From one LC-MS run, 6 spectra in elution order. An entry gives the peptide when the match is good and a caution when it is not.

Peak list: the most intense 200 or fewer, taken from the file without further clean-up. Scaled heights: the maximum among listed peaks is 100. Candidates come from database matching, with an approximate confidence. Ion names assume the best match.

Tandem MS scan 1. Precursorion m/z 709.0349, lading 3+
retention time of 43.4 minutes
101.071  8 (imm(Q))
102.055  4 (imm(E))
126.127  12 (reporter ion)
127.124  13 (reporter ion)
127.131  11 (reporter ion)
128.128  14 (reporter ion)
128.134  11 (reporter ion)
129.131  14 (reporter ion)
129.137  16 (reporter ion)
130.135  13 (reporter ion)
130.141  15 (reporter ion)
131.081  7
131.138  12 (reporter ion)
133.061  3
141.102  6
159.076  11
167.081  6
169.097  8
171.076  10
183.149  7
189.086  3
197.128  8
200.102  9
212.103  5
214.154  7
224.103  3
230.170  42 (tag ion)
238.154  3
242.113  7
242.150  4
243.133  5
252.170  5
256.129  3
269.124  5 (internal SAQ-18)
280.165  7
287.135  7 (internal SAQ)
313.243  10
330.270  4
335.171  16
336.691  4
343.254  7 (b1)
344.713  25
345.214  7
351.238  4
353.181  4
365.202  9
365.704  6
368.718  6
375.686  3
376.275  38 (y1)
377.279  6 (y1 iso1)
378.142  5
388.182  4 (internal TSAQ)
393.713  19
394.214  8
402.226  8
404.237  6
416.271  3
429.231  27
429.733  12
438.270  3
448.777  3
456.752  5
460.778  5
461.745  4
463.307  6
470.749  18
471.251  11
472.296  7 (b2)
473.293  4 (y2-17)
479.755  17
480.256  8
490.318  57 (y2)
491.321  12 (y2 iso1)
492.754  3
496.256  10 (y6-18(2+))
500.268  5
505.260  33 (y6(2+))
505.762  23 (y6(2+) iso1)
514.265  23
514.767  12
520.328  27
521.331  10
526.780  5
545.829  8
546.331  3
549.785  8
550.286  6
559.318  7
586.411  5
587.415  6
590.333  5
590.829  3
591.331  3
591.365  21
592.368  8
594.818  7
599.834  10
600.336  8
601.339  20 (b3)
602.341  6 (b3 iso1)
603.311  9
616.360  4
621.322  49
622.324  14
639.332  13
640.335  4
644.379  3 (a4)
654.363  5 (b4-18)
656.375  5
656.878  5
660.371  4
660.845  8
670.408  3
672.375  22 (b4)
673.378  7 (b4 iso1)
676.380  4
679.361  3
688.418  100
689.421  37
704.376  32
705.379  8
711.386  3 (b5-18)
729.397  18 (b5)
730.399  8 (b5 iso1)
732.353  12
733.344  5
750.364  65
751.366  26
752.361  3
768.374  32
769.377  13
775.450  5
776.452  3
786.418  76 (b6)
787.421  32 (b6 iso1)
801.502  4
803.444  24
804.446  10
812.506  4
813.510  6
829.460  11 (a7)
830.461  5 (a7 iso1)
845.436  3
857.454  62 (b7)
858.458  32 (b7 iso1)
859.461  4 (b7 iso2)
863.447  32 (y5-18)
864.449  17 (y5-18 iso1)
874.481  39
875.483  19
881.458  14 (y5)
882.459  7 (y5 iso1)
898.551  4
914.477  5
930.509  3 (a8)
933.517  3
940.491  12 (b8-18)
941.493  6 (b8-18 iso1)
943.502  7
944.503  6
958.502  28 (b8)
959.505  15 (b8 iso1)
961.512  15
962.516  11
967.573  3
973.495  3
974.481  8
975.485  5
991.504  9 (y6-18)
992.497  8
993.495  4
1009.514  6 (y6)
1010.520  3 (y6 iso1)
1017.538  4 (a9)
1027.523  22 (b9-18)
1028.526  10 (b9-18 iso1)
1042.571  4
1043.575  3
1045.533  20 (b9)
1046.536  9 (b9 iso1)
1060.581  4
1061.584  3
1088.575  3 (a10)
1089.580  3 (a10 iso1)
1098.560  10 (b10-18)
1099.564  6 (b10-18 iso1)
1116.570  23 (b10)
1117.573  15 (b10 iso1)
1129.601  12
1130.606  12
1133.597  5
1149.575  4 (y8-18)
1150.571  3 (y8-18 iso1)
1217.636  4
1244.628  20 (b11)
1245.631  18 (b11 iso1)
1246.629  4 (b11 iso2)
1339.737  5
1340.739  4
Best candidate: [TMT6plex]-LEEAGGATSAQVEM[Dioxidation]NK[TMT6plex] - 0.85
PTMs: a TMT 6/10/11-plex tag on the N-terminus, dioxidation on M14 and a TMT 6/10/11-plex tag on K16; Taxon: Mus musculus

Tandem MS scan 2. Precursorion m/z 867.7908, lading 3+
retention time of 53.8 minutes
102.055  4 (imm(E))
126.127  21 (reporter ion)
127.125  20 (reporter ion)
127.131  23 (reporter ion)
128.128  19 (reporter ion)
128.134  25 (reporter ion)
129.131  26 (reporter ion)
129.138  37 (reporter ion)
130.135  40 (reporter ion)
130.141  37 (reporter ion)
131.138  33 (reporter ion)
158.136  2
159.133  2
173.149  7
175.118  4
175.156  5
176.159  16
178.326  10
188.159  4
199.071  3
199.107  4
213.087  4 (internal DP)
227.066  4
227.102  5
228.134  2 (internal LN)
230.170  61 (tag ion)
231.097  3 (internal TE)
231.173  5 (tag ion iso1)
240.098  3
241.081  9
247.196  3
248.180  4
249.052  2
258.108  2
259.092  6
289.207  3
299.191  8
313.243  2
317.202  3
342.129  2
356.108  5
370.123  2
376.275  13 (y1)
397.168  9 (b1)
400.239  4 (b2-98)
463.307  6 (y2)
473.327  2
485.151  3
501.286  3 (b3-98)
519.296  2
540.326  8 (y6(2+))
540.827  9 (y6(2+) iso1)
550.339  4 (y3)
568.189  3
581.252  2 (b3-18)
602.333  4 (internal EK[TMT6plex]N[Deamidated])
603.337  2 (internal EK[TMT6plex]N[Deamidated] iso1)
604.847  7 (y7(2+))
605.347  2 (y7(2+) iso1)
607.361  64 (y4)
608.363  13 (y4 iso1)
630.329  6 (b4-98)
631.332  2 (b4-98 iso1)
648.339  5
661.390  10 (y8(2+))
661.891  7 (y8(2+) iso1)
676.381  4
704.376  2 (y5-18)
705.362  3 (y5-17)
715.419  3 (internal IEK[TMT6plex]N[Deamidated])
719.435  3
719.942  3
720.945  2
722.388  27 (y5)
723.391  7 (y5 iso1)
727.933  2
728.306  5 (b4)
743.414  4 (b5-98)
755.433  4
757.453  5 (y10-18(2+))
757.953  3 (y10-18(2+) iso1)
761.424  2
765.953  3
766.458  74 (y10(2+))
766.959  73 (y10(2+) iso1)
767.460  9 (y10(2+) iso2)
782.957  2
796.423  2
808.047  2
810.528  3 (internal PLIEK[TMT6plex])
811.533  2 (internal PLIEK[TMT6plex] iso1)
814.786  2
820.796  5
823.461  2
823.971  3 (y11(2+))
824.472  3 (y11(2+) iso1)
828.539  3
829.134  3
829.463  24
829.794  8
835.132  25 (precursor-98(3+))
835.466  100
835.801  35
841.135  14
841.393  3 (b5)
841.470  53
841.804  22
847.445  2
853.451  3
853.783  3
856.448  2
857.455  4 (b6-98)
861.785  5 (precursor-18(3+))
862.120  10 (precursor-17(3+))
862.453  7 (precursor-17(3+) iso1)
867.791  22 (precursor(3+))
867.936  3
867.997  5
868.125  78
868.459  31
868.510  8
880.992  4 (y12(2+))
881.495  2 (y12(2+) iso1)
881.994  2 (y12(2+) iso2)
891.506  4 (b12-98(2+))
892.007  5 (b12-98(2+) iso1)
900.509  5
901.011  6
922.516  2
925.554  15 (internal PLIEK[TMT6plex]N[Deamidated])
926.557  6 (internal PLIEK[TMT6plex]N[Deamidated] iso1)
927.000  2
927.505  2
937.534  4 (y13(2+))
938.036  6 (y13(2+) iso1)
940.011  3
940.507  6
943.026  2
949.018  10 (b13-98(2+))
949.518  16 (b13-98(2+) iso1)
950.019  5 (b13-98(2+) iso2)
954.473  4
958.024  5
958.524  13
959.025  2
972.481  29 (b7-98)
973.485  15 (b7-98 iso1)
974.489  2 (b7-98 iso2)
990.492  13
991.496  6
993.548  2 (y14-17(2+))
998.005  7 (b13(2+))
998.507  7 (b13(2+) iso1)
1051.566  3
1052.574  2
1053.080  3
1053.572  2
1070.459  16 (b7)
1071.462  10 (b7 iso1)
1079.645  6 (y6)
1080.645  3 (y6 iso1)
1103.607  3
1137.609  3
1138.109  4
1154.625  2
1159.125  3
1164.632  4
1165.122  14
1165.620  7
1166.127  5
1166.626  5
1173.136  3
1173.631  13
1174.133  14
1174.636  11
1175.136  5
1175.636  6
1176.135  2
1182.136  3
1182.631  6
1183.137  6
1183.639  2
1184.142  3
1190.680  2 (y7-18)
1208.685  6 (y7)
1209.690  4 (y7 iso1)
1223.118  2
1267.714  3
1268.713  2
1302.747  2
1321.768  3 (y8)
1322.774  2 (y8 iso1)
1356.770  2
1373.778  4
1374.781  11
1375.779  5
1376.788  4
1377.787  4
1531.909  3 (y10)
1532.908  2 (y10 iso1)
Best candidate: [TMT6plex]-S[Phospho]TTELNDPLIEK[TMT6plex]N[Deamidated]GSSK[TMT6plex] - 0.90
PTMs: a TMT 6/10/11-plex tag on the N-terminus, phosphorylation on S1, a TMT 6/10/11-plex tag on K12, deamidation on N13 and a TMT 6/10/11-plex tag on K17; Taxon: Mus musculus

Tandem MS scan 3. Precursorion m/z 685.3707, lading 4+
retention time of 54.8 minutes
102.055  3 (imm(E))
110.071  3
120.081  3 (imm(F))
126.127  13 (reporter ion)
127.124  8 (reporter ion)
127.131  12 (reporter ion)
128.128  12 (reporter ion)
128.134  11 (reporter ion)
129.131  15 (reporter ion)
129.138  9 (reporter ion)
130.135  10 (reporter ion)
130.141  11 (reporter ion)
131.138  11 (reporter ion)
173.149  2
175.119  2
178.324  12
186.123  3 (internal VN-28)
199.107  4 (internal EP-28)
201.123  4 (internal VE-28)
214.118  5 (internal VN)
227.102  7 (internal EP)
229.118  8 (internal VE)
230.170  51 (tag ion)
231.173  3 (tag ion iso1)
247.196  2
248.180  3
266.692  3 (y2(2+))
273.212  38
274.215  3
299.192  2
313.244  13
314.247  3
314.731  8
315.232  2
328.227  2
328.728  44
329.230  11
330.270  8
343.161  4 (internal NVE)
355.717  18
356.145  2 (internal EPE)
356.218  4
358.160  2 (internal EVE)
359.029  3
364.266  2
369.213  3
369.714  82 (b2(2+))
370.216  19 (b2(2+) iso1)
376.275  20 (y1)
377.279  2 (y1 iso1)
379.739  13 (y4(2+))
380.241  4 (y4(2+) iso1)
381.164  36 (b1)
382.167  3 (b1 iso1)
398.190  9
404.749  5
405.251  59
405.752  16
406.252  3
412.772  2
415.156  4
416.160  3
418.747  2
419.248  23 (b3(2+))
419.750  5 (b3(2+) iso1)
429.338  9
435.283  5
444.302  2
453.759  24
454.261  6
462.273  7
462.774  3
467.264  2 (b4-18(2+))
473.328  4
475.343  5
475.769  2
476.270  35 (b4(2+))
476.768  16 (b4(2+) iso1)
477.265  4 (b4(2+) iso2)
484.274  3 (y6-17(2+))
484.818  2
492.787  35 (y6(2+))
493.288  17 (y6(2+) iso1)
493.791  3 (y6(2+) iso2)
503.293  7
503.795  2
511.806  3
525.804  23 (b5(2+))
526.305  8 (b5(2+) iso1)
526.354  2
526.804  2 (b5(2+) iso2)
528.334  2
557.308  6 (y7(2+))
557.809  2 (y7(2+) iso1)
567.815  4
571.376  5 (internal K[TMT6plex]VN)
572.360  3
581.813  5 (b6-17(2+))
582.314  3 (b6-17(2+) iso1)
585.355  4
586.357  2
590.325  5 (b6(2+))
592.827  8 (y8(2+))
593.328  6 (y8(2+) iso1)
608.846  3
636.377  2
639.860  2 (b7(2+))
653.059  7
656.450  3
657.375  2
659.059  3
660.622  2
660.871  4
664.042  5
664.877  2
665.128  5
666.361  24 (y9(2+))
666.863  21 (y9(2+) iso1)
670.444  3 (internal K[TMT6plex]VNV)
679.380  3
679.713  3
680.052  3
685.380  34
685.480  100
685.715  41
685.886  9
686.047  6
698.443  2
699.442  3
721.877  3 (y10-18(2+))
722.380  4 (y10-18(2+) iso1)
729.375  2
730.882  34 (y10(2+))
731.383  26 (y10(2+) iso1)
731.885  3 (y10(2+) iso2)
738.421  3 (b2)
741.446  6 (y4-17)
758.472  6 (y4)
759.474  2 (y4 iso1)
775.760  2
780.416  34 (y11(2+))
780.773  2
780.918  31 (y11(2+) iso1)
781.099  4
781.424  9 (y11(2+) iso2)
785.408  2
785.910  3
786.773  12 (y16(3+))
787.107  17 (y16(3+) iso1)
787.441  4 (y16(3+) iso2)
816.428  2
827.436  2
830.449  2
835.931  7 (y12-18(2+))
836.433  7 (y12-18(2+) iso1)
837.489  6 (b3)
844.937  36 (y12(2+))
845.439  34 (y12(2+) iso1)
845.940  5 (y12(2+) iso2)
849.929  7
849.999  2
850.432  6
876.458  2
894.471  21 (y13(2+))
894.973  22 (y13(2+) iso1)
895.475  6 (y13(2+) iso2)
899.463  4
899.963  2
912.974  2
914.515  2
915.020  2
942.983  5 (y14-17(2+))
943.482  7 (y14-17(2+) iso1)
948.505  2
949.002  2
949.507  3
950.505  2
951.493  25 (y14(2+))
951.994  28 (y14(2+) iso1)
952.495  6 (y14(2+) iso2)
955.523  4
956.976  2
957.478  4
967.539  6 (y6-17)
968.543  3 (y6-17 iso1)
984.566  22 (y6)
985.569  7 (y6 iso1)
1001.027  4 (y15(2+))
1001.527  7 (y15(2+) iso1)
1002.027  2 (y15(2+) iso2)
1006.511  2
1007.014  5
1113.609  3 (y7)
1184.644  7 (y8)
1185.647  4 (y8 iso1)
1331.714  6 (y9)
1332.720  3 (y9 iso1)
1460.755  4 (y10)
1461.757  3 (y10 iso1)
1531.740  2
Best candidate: [TMT6plex]-C[Trioxidation]K[TMT6plex]VNVEVEFAEPEPERK[TMT6plex] - 0.90
PTMs: a TMT 6/10/11-plex tag on the N-terminus, trioxidation on C1, a TMT 6/10/11-plex tag on K2 and a TMT 6/10/11-plex tag on K17; Taxon: Mus musculus

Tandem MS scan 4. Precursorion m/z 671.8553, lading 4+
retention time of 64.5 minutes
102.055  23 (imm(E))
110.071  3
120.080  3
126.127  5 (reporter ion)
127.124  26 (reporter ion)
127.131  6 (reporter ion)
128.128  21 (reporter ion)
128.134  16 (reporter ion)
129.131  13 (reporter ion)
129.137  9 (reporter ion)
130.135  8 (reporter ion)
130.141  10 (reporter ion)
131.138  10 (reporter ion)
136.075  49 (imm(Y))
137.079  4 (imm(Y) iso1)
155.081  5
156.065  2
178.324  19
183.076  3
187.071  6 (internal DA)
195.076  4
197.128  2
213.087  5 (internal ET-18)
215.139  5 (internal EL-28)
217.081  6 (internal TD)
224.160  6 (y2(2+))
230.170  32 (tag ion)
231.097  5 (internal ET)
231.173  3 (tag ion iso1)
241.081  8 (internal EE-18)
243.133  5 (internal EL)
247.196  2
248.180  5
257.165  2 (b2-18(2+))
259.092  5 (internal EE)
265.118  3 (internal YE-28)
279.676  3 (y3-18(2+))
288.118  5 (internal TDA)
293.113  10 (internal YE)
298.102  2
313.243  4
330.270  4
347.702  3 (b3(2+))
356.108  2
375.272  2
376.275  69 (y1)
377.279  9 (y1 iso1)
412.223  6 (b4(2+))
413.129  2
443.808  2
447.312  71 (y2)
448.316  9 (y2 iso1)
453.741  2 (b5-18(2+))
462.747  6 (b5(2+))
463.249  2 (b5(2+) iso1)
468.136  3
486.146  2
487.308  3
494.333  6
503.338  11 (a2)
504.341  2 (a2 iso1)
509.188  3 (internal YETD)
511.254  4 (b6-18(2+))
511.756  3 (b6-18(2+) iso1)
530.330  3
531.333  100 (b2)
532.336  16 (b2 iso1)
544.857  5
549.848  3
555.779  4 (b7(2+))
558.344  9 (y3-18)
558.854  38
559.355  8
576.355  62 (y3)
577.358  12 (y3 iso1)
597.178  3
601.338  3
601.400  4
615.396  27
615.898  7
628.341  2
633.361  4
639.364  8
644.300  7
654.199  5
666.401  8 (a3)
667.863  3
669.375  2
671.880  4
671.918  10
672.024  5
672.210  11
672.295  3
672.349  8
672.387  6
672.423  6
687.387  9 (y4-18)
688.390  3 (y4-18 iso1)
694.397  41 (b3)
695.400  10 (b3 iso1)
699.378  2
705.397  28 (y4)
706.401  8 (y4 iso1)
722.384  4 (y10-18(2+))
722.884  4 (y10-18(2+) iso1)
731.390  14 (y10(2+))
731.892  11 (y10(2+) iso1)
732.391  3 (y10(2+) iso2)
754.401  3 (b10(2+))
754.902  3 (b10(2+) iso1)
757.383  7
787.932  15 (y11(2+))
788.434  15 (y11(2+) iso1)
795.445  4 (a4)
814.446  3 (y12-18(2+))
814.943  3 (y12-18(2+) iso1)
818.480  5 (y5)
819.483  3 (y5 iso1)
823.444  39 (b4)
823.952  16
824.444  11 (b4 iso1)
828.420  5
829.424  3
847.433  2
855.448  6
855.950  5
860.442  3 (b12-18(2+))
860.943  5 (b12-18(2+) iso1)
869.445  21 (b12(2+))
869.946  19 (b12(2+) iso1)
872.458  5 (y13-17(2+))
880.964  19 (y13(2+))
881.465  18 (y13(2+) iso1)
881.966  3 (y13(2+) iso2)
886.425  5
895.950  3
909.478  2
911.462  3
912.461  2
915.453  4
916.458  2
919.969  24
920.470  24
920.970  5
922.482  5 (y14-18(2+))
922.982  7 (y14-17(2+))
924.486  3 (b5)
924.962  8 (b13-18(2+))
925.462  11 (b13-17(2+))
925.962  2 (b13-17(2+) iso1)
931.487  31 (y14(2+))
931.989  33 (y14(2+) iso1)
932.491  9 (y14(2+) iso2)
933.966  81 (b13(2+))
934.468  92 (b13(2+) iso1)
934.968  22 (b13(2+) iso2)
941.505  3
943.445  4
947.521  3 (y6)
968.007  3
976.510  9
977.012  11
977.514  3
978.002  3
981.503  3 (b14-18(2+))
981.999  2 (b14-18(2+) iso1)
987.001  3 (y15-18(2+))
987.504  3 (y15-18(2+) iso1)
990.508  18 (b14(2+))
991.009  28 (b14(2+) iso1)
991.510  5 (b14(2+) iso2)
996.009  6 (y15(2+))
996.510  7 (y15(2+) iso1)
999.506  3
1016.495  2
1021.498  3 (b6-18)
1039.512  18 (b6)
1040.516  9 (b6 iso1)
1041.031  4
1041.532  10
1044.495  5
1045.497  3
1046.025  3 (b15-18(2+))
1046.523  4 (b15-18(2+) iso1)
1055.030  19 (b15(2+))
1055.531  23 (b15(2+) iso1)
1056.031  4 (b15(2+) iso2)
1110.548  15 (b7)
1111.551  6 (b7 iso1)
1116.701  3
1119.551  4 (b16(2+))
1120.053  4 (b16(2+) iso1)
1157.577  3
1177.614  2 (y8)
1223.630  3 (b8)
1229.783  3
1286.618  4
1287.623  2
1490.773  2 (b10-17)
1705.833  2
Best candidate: [TMT6plex]-TK[Lactyl]YETDAIQRTEELEEAK[TMT6plex] - 0.75

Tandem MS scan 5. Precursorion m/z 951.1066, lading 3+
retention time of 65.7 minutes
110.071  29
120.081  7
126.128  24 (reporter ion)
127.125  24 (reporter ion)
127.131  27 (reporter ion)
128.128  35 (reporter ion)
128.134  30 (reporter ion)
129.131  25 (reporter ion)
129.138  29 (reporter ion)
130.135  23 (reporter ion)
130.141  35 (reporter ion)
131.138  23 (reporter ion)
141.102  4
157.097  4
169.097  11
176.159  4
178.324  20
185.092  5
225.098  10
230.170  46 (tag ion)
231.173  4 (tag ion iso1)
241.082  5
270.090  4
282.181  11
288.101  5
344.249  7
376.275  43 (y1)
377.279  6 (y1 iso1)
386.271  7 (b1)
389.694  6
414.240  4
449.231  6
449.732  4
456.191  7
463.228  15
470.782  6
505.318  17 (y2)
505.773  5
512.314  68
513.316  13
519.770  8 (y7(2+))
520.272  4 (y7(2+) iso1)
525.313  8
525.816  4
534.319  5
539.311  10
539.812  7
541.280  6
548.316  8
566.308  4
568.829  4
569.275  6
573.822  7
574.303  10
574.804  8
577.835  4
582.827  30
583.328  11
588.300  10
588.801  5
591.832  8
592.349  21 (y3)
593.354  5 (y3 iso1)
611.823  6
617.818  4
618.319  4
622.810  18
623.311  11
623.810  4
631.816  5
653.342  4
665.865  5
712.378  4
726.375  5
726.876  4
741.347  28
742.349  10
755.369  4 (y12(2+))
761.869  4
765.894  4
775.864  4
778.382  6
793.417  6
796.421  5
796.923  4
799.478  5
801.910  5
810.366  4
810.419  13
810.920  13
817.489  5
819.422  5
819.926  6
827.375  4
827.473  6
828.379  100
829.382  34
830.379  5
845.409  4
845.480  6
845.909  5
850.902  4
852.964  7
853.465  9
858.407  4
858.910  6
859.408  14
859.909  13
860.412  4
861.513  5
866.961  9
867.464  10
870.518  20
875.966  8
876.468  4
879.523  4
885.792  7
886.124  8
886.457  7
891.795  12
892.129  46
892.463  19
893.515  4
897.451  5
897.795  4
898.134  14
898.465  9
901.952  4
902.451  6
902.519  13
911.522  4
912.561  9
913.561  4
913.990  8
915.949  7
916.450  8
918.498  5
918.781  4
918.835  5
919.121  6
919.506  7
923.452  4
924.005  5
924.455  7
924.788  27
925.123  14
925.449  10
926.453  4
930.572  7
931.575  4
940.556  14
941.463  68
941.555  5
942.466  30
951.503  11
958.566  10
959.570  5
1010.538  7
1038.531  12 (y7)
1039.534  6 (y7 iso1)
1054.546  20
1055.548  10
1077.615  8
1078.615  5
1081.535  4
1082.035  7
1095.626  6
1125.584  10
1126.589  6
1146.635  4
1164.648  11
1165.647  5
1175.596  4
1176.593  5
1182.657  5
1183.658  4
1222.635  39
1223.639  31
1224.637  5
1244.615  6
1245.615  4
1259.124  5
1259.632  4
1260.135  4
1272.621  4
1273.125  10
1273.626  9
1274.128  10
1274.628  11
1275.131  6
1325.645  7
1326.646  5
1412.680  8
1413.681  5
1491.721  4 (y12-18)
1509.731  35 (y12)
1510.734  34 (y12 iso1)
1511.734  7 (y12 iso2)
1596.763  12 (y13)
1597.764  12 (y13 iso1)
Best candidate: [TMT6plex]-RTGGPAY[Phospho]GPSSDPSTASETESEK[TMT6plex] isolated at M+2 - 0.45

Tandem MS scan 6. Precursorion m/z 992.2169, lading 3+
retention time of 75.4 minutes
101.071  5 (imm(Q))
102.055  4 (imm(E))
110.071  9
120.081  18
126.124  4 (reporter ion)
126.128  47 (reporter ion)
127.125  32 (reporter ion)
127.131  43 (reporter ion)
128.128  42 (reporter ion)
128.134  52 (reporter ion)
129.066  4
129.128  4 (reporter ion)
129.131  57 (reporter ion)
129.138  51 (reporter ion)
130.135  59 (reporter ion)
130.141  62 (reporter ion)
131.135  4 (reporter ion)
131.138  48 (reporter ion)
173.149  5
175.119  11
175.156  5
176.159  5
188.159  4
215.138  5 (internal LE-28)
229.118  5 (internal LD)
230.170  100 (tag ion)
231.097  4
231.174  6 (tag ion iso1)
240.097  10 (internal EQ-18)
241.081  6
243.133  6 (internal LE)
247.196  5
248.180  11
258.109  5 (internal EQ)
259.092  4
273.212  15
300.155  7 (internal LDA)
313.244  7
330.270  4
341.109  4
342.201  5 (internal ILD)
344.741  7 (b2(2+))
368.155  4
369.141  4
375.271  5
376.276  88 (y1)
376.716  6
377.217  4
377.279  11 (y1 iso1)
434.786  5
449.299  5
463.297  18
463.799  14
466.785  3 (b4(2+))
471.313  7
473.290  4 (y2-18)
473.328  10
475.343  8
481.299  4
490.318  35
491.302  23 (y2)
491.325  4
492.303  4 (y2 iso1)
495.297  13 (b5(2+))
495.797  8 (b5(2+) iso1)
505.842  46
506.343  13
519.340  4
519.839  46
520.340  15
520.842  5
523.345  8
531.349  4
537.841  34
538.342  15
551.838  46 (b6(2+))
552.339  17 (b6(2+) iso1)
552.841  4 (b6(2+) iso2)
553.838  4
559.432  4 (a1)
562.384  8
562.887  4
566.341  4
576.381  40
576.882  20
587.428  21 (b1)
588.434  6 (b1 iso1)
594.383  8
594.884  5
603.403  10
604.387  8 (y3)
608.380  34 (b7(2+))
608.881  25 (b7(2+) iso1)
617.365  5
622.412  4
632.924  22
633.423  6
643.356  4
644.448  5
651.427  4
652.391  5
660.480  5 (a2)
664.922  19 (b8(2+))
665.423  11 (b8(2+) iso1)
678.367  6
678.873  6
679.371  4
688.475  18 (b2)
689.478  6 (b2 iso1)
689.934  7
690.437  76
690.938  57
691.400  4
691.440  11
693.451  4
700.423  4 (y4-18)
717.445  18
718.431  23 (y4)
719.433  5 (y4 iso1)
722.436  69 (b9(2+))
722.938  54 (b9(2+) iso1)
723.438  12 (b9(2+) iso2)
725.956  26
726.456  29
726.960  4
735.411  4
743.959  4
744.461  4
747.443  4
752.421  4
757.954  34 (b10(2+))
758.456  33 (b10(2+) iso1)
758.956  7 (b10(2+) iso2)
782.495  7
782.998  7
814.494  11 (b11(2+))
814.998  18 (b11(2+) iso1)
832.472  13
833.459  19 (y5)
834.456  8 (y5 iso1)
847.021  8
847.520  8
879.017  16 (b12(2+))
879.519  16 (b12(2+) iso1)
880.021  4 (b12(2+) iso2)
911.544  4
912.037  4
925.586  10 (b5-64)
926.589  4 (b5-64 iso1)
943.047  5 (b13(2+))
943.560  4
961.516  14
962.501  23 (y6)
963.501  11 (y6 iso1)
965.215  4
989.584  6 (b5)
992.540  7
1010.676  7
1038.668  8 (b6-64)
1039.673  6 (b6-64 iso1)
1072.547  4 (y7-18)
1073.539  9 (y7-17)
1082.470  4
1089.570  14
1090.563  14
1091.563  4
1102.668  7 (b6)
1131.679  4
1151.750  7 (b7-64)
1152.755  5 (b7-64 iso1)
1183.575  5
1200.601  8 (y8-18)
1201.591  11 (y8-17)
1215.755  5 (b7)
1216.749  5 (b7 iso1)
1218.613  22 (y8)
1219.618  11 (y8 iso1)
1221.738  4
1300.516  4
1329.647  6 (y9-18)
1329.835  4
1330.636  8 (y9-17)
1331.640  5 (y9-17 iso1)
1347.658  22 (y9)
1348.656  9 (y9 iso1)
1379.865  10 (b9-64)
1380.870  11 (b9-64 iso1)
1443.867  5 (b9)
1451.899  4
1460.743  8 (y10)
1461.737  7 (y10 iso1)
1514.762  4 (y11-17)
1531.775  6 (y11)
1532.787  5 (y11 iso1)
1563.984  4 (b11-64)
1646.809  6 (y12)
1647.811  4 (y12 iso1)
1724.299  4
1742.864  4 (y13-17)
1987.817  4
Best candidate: [TMT6plex]-K[TMT6plex]TPM[Oxidation]GIILDALEQQEDNIN[Deamidated]K[TMT6plex] - 0.45; [TMT6plex]-K[TMT6plex]TPM[Oxidation]GIILDALEQQEDN[Deamidated]INK[TMT6plex] - 0.20; [TMT6plex]-K[TMT6plex]TPM[Oxidation]GIILDALEQQ[Deamidated]EDNINK[TMT6plex] - 0.15; [TMT6plex]-K[TMT6plex]TPM[Oxidation]GIILDALEQ[Deamidated]QEDNINK[TMT6plex] - 0.10
These differ only in where the modification sits.
Taxon: Mus musculus

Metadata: The sample comes from Mus musculus. Experimental condition: strain: C57BL/6J; material: quadriceps muscle; extract: TiO2 phosphopeptide enrichment (acetyl-lysine flow-through); sex: female; mixed groups: young, aged, aged + Corylin, pooled reference. Protease used: trypsin. The spectra were recorded on Orbitrap Fusion Lumos.